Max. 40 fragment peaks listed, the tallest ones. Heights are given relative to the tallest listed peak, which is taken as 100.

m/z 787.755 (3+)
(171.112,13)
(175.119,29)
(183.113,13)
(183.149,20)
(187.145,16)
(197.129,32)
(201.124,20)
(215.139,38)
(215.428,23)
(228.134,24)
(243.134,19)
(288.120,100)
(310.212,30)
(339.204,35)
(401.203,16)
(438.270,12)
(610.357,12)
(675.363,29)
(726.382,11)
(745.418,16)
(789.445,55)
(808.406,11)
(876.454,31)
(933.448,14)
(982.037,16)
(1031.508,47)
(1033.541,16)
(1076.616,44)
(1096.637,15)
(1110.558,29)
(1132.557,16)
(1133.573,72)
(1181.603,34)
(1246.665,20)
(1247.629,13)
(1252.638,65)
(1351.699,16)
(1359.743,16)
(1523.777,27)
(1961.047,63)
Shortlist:
1) TGELPLQVTAVAASFMGQDAVKK (0.90)
Chemical formula: C104H173N27O33S
Monoisotopic mass: 2360.2410 Da
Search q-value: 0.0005
Precursor neutral mass: 2360.243 Da
Marked peaks: b3 288.12, PLQ internal 339.20, b4 401.20, PLQV internal 438.27, PLQVTA internal 610.36, y7 745.42, y8 876.45, y10 1110.56, y11 1181.60, y12 1252.64, y13 1351.70, y15 1523.78, y19 1961.05

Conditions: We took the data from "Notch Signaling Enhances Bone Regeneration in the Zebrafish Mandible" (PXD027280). The sample was prepared from Danio rerio. Recorded for this sample: material: regenerating mandible tissue. The proteins were cleaved with trypsin. The instrument was Q Exactive HF. The peak lists were processed by MaxQuant, which moves fragments of known charge to their 1+ m/z.